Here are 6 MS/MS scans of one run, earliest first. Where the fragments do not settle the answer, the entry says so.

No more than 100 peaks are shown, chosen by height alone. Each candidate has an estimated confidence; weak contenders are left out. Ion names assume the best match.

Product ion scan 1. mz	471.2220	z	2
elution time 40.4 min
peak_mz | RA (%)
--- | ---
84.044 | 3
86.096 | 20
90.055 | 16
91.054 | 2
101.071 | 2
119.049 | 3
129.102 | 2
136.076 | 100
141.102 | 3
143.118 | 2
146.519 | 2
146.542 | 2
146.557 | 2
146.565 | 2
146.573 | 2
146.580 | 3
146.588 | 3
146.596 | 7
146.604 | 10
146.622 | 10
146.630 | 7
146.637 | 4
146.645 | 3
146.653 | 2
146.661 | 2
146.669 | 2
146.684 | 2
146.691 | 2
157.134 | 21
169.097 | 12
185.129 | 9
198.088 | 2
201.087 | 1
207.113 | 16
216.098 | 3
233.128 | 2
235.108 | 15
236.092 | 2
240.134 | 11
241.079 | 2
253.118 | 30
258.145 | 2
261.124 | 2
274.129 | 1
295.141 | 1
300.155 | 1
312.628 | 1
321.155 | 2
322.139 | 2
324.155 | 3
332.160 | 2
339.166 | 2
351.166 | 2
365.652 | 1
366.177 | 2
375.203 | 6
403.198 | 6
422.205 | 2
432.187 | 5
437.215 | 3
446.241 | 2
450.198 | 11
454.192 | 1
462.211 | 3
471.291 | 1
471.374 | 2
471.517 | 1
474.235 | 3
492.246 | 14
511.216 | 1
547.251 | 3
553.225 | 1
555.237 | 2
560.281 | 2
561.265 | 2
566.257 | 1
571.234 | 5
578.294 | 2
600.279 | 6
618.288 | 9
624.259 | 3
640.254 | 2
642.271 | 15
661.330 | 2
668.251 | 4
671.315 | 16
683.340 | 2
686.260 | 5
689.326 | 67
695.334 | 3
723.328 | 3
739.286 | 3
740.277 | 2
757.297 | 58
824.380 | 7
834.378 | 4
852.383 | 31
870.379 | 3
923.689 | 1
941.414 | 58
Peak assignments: 90.06 y1 | 253.12 y2 | 324.16 y3 | 492.25 y5 | 235.11 b2 | 322.14 b3 | 450.20 b4 | 547.25 b5 | 618.29 b6 | 689.33 b7 | 852.38 b8 | 432.19 b4-H2O | 600.28 b6-H2O | 671.32 b7-H2O | 834.38 b8-H2O | 207.11 a2 | 422.21 a4 | 661.33 a7 | 462.21 precursor-H2O++ | 141.10 int PA-CO | 169.10 int PA | 198.09 int SQ-H2O | 216.10 int SQ | 240.13 int PAA | 403.20 int PAAY | 84.04 Q-NH3 immonium | 101.07 Q immonium | 136.08 Y immonium
Best candidate: YASQPAAYA - 98%

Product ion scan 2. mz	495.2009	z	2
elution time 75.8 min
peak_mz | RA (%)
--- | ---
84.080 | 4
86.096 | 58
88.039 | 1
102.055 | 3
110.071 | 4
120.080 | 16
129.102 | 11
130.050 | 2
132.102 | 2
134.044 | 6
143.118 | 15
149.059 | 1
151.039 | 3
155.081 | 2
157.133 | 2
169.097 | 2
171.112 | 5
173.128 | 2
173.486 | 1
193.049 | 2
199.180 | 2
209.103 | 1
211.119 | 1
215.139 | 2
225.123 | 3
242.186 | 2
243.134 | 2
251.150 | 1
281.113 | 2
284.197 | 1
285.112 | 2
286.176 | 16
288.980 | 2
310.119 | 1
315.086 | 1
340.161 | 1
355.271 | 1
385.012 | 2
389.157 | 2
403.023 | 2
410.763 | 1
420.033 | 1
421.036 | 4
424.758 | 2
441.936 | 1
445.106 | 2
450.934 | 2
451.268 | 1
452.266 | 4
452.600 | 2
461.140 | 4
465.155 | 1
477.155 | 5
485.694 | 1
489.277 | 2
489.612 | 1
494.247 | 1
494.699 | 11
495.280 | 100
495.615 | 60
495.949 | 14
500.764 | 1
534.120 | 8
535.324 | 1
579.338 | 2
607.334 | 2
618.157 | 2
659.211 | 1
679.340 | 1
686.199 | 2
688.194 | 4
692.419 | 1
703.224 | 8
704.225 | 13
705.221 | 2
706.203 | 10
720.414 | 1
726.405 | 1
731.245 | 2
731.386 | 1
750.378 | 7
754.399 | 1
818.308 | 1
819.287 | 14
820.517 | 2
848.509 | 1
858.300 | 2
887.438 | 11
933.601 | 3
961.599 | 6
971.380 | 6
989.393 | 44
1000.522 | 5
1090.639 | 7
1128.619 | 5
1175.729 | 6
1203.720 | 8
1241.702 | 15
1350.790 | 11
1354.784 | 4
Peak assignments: none
Best candidate: no reliable match

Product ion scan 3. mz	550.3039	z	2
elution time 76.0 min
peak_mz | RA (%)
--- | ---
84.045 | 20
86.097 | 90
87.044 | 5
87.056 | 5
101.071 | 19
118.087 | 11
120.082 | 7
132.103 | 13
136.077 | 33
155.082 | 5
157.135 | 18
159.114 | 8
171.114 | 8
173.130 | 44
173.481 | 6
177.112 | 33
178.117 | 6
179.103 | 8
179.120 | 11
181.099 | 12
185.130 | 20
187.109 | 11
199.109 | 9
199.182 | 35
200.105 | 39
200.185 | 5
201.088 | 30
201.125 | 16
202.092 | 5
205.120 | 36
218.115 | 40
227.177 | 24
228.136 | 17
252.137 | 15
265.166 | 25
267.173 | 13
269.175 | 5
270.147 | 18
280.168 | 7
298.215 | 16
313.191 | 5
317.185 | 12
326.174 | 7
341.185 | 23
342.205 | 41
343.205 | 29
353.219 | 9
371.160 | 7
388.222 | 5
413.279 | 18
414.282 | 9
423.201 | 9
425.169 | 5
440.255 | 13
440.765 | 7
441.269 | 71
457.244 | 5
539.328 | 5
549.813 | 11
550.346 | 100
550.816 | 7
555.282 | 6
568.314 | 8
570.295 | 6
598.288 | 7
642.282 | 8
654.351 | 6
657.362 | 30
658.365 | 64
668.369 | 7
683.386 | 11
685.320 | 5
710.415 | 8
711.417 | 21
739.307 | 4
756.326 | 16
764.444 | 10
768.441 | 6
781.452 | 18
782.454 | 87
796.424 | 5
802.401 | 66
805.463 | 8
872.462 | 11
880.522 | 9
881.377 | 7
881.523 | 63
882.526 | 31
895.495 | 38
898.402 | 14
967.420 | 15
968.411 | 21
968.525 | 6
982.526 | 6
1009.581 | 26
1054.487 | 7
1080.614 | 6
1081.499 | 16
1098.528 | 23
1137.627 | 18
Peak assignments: 118.09 y1 | 205.12 y2 | 802.40 y9 | 185.13 b2 | 298.22 b3 | 539.33 b6 | 668.37 b7 | 796.42 b9 | 895.50 b10 | 982.53 b11 | 187.11 y2-H2O | 157.14 a2 | 84.05 E-H2O immonium | 86.10 L/I immonium
Best candidate: ALLPGSEAGVSV - 95%
Apparently also in the isolation window: LLDVPTAAVQA, 2+, precursor 549.32. Ions: 218.12 y2 | 227.18 b2 | 317.19 y3 | 342.21 b3 | 388.22 y4 | 657.36 y7 | 710.42 b7 | 781.45 b8 | 880.52 b9

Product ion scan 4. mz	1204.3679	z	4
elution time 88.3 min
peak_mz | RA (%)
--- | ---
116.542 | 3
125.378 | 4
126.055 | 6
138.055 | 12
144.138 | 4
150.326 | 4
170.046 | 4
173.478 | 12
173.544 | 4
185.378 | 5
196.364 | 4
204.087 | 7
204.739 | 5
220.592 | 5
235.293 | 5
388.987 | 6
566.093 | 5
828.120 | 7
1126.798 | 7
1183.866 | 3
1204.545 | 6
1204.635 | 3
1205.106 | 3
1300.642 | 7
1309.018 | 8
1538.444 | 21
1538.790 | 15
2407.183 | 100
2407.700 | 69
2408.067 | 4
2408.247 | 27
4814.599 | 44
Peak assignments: none
Best candidate: unidentified

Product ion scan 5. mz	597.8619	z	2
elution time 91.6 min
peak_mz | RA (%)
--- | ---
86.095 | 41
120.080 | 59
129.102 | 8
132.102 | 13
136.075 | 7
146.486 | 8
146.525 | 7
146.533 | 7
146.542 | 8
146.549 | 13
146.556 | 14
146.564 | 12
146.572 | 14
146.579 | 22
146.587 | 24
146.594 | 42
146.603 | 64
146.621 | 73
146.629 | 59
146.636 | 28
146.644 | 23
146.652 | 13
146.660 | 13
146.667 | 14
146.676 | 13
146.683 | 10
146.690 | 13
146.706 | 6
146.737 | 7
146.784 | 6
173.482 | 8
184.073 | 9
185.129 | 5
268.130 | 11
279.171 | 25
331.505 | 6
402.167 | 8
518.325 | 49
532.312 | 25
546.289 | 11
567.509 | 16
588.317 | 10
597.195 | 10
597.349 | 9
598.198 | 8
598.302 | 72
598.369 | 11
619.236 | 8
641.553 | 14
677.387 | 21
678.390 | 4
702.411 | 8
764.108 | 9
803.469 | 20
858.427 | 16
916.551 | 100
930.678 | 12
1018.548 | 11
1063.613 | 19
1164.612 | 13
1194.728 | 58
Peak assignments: 132.10 y1 | 279.17 y2 | 677.39 y6 | 518.33 b4 | 702.41 b6 | 803.47 b7 | 916.55 b8 | 1063.61 b9 | 532.31 b9++ | 546.29 int PSTLF | 86.10 L/I immonium | 120.08 F immonium | 136.08 Y immonium | 678.39 y6 isotope
Best candidate: KILYPSTLFL - 90%

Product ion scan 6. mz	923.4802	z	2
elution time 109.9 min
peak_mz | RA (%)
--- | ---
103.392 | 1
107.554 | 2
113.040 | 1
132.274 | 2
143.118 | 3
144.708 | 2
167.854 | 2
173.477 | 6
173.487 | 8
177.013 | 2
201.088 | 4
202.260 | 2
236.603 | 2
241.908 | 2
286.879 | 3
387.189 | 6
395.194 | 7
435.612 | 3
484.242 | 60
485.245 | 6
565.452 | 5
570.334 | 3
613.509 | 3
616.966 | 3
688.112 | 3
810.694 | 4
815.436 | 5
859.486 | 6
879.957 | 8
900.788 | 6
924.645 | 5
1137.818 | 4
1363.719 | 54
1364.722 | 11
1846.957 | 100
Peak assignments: none
Best candidate: no reliable match

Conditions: This sample is of Homo sapiens origin. Conditions of this sample: run type: fraction series; strain: SK-N-MC expressing HLA-A*02:01; material: cells; health: Ewing sarcoma; treatment: untreated; extract: HLA class I peptides (bb7.2 immunoprecipitation); fraction: 10. The peptides under study were measured in the absence of a protease digestion step. The data come from Orbitrap Fusion.